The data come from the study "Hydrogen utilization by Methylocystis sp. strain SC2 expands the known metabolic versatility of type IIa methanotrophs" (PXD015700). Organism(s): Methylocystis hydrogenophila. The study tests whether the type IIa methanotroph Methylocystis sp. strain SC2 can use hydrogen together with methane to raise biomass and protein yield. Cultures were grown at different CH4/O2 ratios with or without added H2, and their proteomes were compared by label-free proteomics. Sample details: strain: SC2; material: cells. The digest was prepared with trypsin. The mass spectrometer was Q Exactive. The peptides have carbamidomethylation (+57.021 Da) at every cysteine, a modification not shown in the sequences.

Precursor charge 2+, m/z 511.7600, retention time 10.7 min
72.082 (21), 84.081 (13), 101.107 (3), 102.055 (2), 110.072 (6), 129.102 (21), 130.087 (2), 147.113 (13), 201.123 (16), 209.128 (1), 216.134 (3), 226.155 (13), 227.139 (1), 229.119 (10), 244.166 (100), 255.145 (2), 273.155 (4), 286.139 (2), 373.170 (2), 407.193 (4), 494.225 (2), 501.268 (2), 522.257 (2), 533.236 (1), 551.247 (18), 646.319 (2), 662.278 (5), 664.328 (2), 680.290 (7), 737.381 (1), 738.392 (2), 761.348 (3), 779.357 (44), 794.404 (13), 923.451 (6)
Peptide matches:
1. VEGSKYDPK | 99%
Mods: none; Monoisotopic mass: 1021.5080 Da; Precursor error: -2.5 ppm; Share of listed intensity explained: 88%; Backbone bonds with an ion: 8 of 8; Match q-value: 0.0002; Order taken from the database: none
Ion assignments: 72.082 (imm. V), 84.081 (imm. K-NH3), 101.107 (imm. K), 102.055 (imm. E), 129.102 (y1-H2O+), 130.087 (y1-NH3+), 147.113 (y1+), 201.123 (a2+), 216.134 (int. SK), 226.155 (y2-H2O+), 227.139 (y2-NH3+), 229.119 (b2+), 244.166 (y2+), 255.145 (int. GSK-H2O), 273.155 (int. GSK), 286.139 (b3+), 373.170 (b4+), 407.193 (int. KYD), 494.225 (int. SKYD), 501.268 (b5+), 522.257 (y4+), 646.319 (b6-H2O+), 664.328 (b6+), 737.381 (y6+), 761.348 (b7-H2O+), 779.357 (b7+), 794.404 (y7+), 923.451 (y8+)